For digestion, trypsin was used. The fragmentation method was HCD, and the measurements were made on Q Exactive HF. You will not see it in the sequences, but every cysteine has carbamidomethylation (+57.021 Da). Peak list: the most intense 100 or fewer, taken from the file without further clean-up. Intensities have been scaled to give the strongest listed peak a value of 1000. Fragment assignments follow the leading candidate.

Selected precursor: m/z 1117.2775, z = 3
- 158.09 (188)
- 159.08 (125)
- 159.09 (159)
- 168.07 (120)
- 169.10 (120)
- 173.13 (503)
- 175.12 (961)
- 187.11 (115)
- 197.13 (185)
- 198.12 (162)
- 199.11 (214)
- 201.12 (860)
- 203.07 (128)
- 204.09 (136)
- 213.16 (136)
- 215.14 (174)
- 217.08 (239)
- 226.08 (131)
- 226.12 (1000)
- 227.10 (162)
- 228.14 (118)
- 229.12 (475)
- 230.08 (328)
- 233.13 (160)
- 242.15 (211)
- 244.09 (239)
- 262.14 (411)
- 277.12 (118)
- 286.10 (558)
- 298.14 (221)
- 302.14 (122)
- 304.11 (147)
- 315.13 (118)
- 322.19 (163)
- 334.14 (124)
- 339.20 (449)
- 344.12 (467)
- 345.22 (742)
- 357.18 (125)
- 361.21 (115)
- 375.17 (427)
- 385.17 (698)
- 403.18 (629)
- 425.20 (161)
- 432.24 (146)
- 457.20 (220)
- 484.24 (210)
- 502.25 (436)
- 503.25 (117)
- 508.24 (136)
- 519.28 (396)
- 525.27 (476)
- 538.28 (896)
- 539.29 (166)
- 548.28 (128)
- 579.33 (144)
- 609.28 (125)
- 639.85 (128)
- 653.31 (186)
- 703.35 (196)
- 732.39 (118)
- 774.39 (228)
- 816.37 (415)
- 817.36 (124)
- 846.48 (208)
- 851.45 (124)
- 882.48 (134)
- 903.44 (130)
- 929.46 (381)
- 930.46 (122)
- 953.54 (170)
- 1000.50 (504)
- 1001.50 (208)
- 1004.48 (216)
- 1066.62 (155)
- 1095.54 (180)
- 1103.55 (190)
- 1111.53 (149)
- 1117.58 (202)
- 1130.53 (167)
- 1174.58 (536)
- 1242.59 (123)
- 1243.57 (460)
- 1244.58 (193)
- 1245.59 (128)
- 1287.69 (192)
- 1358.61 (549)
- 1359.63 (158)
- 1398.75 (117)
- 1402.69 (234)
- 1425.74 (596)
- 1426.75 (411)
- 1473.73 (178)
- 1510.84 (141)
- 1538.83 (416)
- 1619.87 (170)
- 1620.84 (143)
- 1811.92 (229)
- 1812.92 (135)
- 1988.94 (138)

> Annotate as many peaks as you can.
175.12  y1 +R
345.22  y3 +GL
703.35  y6 +GWD
774.39  y7 +A
903.44  y8 +E
1004.48  y9 +T
1103.55  y10 +V
1174.58  y11 +A
1287.69  y12 +I
1402.69  y13 +D
1473.73  y14 +A
1811.92  y17 +PQL
953.54  b9
1066.62  b10 +I
1425.74  b13 +TEE
1538.83  b14 +L
882.48  b16(2+) +PQ
158.09  y1-NH3
639.85  b12-H2O(2+)
1510.84  a14
302.14  internal TEA
339.20  internal LPQ
159.09  imm(W)
1426.75  b13 13C
1812.92  y17 13C

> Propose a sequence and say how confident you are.
STRPVVLEAITEELPQLADIAVTEAGWDGLR (prob. 0.99)